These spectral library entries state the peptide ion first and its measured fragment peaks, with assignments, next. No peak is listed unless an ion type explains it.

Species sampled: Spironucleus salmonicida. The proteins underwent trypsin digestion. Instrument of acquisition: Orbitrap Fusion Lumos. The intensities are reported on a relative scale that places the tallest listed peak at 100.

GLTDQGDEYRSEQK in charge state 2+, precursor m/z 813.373
1111.500, 100 "y9" | 728.321, 84 "y12^2" | 620.283, 69 "y10^2" | 804.867, 67 "prec-NH3^2" | 611.771, 60 "b11^2" | 804.366, 43 "prec-H2O^2" | 1351.572, 41 "b12" | 939.452, 41 "y7" | 1354.588, 40 "y11" | 677.797, 40 "y11^2" |
810.413, 35 "y6" | 1239.562, 35 "y10" | 143.118, 32 "a2" | 258.145, 25 "y2-NH3" | 1054.482, 25 "y8" | 1222.533, 25 "b11" | 257.161, 24 "y2-H2O" | 171.113, 24 "b2" | 275.171, 22 "y2" | 1479.633, 21 "b13" |
1455.635, 21 "y12" | 1094.470, 21 "y9-NH3" | 719.811, 18 "y12-NH3^2" | 647.345, 16 "y5" | 272.160, 15 "b3" | 386.203, 14 "y3-H2O" | 217.082, 14 "int. TD" | 491.247, 13 "y4" | 129.102, 8 "y1-H2O" | 369.178, 8 "b4-H2O" |
1135.492, 8 "b10" | 404.215, 8 "y3" | 1323.578, 6 "a12" | 147.113, 6 "y1" | 1334.561, 6 "b12-NH3" | 345.139, 6 "int. TDQ" | 130.086, 6 "y1-NH3"
How sure: 99%

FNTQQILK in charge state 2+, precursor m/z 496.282
120.080, 100 "immonium F" | 730.442, 38 "y6" | 844.482, 20 "y7" | 147.112, 17 "y1" | 260.195, 16 "y2" | 827.461, 14 "y7-NH3" | 262.117, 13 "b2" | 129.102, 13 "y1-H2O" | 501.336, 12 "y4" | 358.169, 10 "int. TQQ" |
471.253, 9 "int. TQQI" | 629.395, 8 "y5" | 245.090, 8 "b2-NH3" | 130.085, 8 "y1-NH3" | 413.740, 7 "y7-H2O^2" | 484.310, 7 "y4-NH3" | 373.279, 6 "y3" | 230.112, 4 "int. TQ" | 826.474, 3 "y7-H2O" | 414.234, 3 "y7-NH3^2" |
483.325, 3 "y4-H2O" | 612.368, 2 "y5-NH3"
How sure: 99%

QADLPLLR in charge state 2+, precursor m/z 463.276
498.337, 100 "y4" | 454.269, 60 "prec-H2O^2" | 726.446, 30 "y6" | 611.420, 25 "y5" | 297.117, 17 "b3-H2O" | 175.118, 15 "y1" | 249.672, 11 "y4^2" | 401.284, 9 "y3" | 797.482, 9 "y7" | 182.091, 7 "b2-H2O" |
298.101, 6 "b3-NH3" | 271.175, 5 "y2-NH3" | 172.107, 5 "a2" | 315.127, 2 "b3"
How sure: 99%